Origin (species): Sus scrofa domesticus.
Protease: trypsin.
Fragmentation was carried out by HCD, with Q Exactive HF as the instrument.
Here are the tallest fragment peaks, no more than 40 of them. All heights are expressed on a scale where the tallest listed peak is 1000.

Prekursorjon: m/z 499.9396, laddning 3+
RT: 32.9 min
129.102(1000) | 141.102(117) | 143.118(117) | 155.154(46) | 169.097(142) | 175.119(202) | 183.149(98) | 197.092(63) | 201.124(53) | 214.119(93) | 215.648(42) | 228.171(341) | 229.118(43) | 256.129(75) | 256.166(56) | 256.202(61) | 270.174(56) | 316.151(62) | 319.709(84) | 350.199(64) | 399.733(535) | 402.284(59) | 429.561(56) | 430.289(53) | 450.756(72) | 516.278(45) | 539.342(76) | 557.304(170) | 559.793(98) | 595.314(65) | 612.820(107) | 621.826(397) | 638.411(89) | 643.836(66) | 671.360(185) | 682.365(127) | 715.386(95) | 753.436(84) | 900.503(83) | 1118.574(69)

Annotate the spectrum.
| m/z | ion |
|---|---|
| 175.119 | y1 +R |
| 430.289 | y3 +RV |
| 215.648 | y3++ |
| 350.199 | y6++ +GPD |
| 399.733 | y7++ +V |
| 557.304 | y10++ +SLD |
| 621.826 | y11++ +E |
| 671.360 | y12++ +V |
| 256.166 | b2 +[Carbamidomethyl]-VV |
| 612.820 | b11++ |
| 682.365 | y6-NH3 |
| 129.102 | a1 |
| 228.171 | a2 |
| 201.124 | int(SL) |
| 229.118 | int(VE) |
| 316.151 | int(VES) |

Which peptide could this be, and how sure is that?
[Carbamidomethyl]-VVESLDVGPDRVR
Confidence: 85%

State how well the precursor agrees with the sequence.
Calculated m/z: 499.9388; error: +1.5 ppm.